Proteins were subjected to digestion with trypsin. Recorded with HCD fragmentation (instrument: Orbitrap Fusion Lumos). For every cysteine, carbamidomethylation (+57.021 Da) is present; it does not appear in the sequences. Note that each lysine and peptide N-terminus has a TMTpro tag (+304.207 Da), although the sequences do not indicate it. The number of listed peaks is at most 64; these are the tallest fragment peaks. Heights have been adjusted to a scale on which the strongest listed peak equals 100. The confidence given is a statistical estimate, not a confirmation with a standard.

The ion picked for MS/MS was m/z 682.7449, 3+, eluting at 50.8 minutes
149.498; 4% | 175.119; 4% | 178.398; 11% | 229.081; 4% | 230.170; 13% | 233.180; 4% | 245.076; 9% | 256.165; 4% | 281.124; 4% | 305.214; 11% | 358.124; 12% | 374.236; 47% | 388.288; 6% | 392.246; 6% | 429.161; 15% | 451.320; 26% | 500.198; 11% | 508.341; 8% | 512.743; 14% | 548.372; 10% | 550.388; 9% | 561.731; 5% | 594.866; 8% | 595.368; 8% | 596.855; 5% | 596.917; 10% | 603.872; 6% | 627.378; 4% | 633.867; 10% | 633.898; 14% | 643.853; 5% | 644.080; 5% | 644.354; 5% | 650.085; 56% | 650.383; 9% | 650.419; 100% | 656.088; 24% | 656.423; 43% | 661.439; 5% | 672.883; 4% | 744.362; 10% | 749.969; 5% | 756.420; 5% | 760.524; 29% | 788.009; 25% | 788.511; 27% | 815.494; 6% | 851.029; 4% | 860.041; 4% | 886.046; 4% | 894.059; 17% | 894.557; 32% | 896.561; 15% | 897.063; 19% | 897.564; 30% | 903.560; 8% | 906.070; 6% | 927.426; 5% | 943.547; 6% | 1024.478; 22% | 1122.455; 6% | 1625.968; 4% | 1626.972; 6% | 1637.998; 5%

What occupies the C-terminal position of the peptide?
Lysine, K.

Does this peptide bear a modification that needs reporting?
Yes. To be listed: phosphorylation on S1.

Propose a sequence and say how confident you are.
#1 S(ph)PGVEKPIVK: 99%

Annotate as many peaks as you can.
305.21 → cleaved tag
451.32 → y1
550.39 → y2
594.87 → b6-H3PO4++
595.37 → b6-H3PO4++ M+1
596.92 → y5++
627.38 → b4-H3PO4
643.85 → b6++
644.35 → b6++ M+1
650.09 → parent-H3PO4+++
650.42 → parent-H3PO4+++ M+1
661.44 → y6++
756.42 → b5-H3PO4
760.52 → y4
788.01 → y9++
788.51 → y9++ M+1
815.49 → PGVEK internal

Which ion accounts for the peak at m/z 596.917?
The peak at m/z 596.917 is assigned to y5++, which represents the last 5 residues (KPIVK), charge 2+.

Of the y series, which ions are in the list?
y1, y2, y4, y5, y6 and y9.